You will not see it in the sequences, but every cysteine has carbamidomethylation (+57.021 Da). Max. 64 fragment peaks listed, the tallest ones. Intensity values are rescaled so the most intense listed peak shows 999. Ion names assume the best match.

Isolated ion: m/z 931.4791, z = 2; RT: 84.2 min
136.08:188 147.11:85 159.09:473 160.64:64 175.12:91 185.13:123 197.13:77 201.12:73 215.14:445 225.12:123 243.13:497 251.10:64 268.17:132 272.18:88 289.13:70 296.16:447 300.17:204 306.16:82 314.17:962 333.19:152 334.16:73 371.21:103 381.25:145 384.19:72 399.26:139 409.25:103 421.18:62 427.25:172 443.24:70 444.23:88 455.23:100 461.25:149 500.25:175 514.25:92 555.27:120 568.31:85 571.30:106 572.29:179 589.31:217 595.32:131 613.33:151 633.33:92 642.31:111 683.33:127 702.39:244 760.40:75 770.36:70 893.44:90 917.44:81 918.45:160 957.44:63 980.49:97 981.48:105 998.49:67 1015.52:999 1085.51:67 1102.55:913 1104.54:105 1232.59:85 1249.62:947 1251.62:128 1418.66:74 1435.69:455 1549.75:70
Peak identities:
147.11,y1
159.09,imm. W
185.13,int. IA
215.14,a2
225.12,b2-H2O
243.13,b2
272.18,int. LW-CO
296.16,b3-H2O
300.17,int. LW
314.17,b3
333.19,y2
334.16,int. WF
371.21,int. ALW
399.26,a4
409.25,b4-H2O
421.18,int. WFS
427.25,b4
443.24,y3-H2O
444.23,y3-NH3
461.25,y3
571.30,y4-H2O
572.29,y4-NH3
589.31,y4
595.32,b5-H2O
613.33,b5
683.33,int. PSELQQ
702.39,y5
760.40,b6
998.49,y8-NH3
1015.52,y8
1085.51,y9-NH3
1102.55,y9
1232.59,y10-NH3
1249.62,y10
1418.66,y11-NH3
1435.69,y11
Putative peptide: EIALWFSPSELQQWK
Confidence in the match: high, 99%
PTMs: none
Calculated mass: 1860.9410 Da
Cleavages seen: 11 of 14
Protein's organism: Aspergillus brasiliensis
Measured neutral mass: 1860.944 Da
Order taken from the database: E1-I2, P8-E10

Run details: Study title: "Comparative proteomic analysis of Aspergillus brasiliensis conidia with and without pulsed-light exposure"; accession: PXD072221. The sample derives from Aspergillus brasiliensis CBS 101740. Conditions of this sample: strain: CBS 101740; material: conidia; treatment: pulsed light; dose: 1.24 J/cm2. Enzymatic digestion was performed using trypsin. What were the spectra measured on? Q Exactive HF.